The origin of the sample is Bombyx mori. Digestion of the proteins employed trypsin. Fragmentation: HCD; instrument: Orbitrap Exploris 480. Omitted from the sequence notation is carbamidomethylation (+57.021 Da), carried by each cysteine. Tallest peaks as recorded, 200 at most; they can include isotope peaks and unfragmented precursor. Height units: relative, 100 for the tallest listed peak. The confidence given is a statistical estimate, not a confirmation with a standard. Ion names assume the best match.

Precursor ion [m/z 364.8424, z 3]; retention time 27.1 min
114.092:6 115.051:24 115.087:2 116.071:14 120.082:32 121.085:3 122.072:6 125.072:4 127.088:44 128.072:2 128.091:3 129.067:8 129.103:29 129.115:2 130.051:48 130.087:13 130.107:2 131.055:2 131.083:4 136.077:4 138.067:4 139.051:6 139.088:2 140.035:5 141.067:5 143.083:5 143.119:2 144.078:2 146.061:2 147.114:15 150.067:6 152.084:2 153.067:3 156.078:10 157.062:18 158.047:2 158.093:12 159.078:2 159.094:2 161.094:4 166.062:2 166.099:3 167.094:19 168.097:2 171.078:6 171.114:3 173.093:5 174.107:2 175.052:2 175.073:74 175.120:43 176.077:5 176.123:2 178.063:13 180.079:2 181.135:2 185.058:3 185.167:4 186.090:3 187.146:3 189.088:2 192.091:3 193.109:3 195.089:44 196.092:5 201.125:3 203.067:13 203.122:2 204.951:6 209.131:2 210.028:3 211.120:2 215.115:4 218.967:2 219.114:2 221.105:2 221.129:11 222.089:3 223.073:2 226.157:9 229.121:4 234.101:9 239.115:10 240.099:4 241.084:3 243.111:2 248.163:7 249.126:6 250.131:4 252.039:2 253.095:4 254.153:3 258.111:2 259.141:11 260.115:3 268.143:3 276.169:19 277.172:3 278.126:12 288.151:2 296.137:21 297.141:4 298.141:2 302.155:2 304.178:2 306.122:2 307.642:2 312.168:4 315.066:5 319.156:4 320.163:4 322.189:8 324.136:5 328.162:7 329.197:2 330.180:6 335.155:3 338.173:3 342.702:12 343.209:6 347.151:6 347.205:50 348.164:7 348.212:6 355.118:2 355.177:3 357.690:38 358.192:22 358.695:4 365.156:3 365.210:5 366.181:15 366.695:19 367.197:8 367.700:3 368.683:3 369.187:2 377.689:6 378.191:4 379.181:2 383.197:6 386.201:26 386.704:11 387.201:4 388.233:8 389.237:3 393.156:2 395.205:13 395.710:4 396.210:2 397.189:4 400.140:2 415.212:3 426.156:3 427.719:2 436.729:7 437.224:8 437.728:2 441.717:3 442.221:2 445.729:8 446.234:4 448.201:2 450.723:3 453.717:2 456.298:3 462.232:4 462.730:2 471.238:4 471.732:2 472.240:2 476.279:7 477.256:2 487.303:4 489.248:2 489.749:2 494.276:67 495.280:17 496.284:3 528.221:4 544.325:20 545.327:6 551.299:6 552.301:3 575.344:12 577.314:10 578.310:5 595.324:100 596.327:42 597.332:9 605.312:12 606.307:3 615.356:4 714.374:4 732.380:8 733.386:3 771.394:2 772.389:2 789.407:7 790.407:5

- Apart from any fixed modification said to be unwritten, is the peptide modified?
  No, nothing to report.

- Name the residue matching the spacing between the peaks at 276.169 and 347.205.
  Gap: 71.036 | Match: alanine (A) | Residue mass: 71.037

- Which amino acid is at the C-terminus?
  Arginine (R).

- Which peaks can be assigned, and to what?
  y1 +R 175.12
y2 +T 276.17
y3 +A 347.21
y3++ 174.11
y4 +F 494.28
y5 +T 595.32
y6 +H 732.38
y6++ 366.70
y7 +G 789.41
y7++ 395.21
y8++ +T 445.73
y9++ +S 489.25
b2 +DS 203.07
y1-NH3 158.09
y2-NH3 259.14
y3-H2O 329.20
y3-NH3 330.18
y5-H2O 577.31
y6-H2O 714.37
y6-H2O++ 357.69
y7-H2O 771.39
y7-H2O++ 386.20
y8-H2O++ 436.73
b2-H2O 185.06
a2 175.07
int TG-CO 131.08
int TG-H2O 141.07
int TG 159.08
int ST-CO 161.09
int GH-CO 167.09
int ST-H2O 171.08
int AT 173.09
int ST 189.09
int GH 195.09
int HT-CO 211.12
int FA 219.11
int HT-H2O 221.11
int TF-CO 221.13
int HT 239.12
int TF 249.13
int TGH-H2O 278.13
int TGH 296.14
int TFA 320.16
immonium F 120.08
immonium R 129.12
immonium F 13C 121.09
y1-NH3 13C 159.09
int GH-CO 13C 168.10
a2 13C 176.08
y1 13C 176.12
int GH 13C 196.09
y2 13C 277.17
int TGH 13C 297.14
y6-H2O++ 13C 358.19
y6-H2O++ 13C2 358.70
y6++ 13C 367.20
y6++ 13C2 367.70
y7-H2O++ 13C 386.70
y7++ 13C 395.71
y7++ 13C2 396.21
y8++ 13C 446.23
y9++ 13C 489.75
y4 13C 495.28
y4 13C2 496.28
y5 13C 596.33
y5 13C2 597.33
y6 13C 733.39
y7 13C 790.41

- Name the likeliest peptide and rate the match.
  DSTGHTFATR
How sure: 0.99

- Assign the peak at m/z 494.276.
  At m/z 494.276: y4, corresponding to the last 4 residues (FATR), charge 1+.